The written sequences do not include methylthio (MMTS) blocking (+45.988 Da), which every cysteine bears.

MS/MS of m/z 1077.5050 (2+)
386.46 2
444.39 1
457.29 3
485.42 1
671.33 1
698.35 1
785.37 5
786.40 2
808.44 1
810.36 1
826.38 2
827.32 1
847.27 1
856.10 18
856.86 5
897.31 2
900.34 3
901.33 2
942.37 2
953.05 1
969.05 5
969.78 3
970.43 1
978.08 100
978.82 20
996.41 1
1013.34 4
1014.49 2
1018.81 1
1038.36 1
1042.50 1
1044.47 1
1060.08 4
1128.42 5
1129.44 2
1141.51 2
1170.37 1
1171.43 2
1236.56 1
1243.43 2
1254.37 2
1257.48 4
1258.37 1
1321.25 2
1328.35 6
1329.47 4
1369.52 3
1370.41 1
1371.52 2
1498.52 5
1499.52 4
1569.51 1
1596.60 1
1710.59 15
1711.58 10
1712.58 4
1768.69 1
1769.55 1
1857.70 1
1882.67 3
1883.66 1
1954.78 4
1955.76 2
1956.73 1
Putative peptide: AQPFPDGLAEDIDNGEVNPR
Confidence: 99%
Bonds covered: 11 of 19
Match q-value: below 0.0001
Protein match: Elongation factor 2 (BEMITA_LOCUS321, A0A7S5LK64)
Protein positions: 592-611
Taxon: Bemisia tabaci
Residues the ladder does not order: A1-Q2, P3-F4, P5-D6, G7-L8, N14-V17, P19-R20
Fragment ions:
386.46 2 ?
444.39 1 ?
457.29 3 ?
485.42 1 ?
671.33 1 ?
698.35 1 ?
785.37 5 y7
786.40 2 y7 isotope
808.44 1 ?
810.36 1 ?
826.38 2 b8
827.32 1 b8 isotope
847.27 1 ?
856.10 18 y16++
856.86 5 ?
897.31 2 b9
900.34 3 y8
901.33 2 y8 isotope
942.37 2 ?
953.05 1 ?
969.05 5 y18-H2O++
969.78 3 ?
970.43 1 ?
978.08 100 y18++
978.82 20 ?
996.41 1 ?
1013.34 4 y9
1014.49 2 y9 isotope
1018.81 1 ?
1038.36 1 ?
1042.50 1 ?
1044.47 1 ?
1060.08 4 ?
1128.42 5 y10
1129.44 2 y10 isotope
1141.51 2 b11
1170.37 1 ?
1171.43 2 ?
1236.56 1 ?
1243.43 2 ?
1254.37 2 ?
1257.48 4 y11
1258.37 1 y11 isotope
1321.25 2 ?
1328.35 6 y12
1329.47 4 y12 isotope
1369.52 3 b13
1370.41 1 b13 isotope
1371.52 2 ?
1498.52 5 y14
1499.52 4 y14 isotope
1569.51 1 ?
1596.60 1 ?
1710.59 15 y16
1711.58 10 y16 isotope
1712.58 4 ?
1768.69 1 b17
1769.55 1 b17 isotope
1857.70 1 ?
1882.67 3 b18
1883.66 1 b18 isotope
1954.78 4 y18
1955.76 2 y18 isotope
1956.73 1 ?

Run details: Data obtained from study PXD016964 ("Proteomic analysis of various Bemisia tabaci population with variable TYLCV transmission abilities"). The sample was obtained from Bemisia tabaci. Whole-body proteomes of nine laboratory-reared whitefly populations from two cryptic species (MEAM1 and MED) differing in their ability to transmit Tomato yellow leaf curl virus were compared. The aim was to find insect and bacterial symbiont proteins associated with efficient virus transmission, with three biological and three technical replicates per population. Sample details: material: whole adult insects; medium: cotton seedlings. The proteins underwent trypsin digestion. The measurements were made on LTQ Orbitrap Velos. MS2 resolution: low (0.5 m/z tolerance).